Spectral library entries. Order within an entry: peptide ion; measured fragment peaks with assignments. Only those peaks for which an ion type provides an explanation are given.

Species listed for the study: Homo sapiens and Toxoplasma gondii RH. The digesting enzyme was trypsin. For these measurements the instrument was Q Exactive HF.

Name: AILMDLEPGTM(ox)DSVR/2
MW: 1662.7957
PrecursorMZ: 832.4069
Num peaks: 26
157.1339 2 a2
185.1288 4 b2
298.2133 5 b3
358.1616 1 internal DLE
360.1591 8 internal LMD
361.2196 4 y3
439.7059 2 y8^2
473.2411 1 internal ILMD
489.2006 1 internal MDLE
544.2812 4 b5
717.3542 3 y7-64
781.3544 2 y7
814.4062 100 y8-64
860.3948 4 y8-18
878.4051 86 y8
943.4469 21 y9-64
989.4359 5 y9-18
1007.4472 18 y9
1056.5355 23 y10-64
1120.5367 16 y10
1171.5597 35 y11-64
1217.5396 4 y11-18
1235.5571 21 y11
1302.6007 23 y12-64
1366.5978 8 y12
1415.6783 7 y13-64
Confidence in the match: confident, 99%

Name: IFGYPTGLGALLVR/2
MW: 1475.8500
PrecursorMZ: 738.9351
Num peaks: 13
120.0812 3 immonium F
136.0760 2 immonium Y
175.1194 1 y1
228.1348 1 internal GLG
233.1651 4 a2
261.1601 3 b2
318.1823 6 b3
498.8129 3 y10^2
628.4197 5 y6
798.5244 9 y8
899.5657 12 y9
996.6229 100 y10
1216.7084 30 y12
Confidence in the match: confident, 99%

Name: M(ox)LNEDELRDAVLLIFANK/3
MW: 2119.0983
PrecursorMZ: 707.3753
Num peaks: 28
120.0813 7 immonium F
129.1026 10 y1-18
233.1323 59 a2
244.1297 12 y2-17
261.1266 15 b2
261.1563 41 y2
315.1658 7 y3-17
332.1941 42 y3
375.1698 10 b3
462.2345 9 y4-17
479.2621 100 y4
566.7493 21 b9^2
592.3464 75 y5
602.2689 41 b10^2
643.2952 7 b11-17^2
651.8027 20 b11^2
686.0400 18 precursor-64^3
686.9202 29 y12^2
705.4296 75 y6
751.4398 32 y13^2
808.9530 36 y14^2
818.5136 69 y7
864.4736 15 y15-18^2
873.4797 52 y15^2
987.0373 37 y17^2
1203.5262 49 b10
1302.5927 62 b11
1415.6888 54 b12
Confidence in the match: confident, 99%